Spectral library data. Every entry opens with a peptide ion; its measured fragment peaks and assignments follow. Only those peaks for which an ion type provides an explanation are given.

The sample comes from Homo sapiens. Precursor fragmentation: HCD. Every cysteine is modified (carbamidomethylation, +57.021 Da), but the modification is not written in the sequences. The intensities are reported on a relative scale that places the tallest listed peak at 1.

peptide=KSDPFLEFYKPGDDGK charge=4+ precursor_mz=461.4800
> 120.081 0.921 (Imm-F)
> 129.102 0.767 (y1-H2O)
> 130.086 0.059 (y1-NH3)
> 136.076 0.237 (Imm-Y)
> 147.113 0.101 (y1)
> 198.124 0.045 (b2-H2O)
> 204.134 0.286 (y2)
> 215.139 0.129 (int. LE-CO)
> 217.135 0.074 (int. PF-CO)
> 243.133 0.108 (int. LE)
> 245.129 0.057 (int. PF)
> 249.123 0.162 (int. EF-CO)
> 259.108 0.040 (int. EF-H2O)
> 270.109 0.042 (int. PGD)
> 277.118 0.090 (int. EF)
> 292.165 0.151 (int. YK)
> 313.151 0.125 (b3-H2O)
> 319.162 0.145 (y3)
> 331.161 0.198 (b3)
> 358.684 0.068 (y7++)
> 385.135 0.213 (int. PGDD)
> 428.214 0.260 (b4)
> 440.216 0.043 (y8++)
> 491.211 0.072 (y5)
> 513.747 0.162 (y9++)
> 557.272 0.084 (b5-H2O)
> 569.264 0.161 (y10-H2O++)
> 570.255 0.198 (y6-H2O)
> 575.282 0.598 (b5)
> 578.268 0.160 (y10++)
> 588.263 1.000 (y6)
> 688.368 0.110 (b6)
> 716.357 0.216 (y7)
> 879.420 0.105 (y8)
> 1026.493 0.053 (y9)
Conf.: firm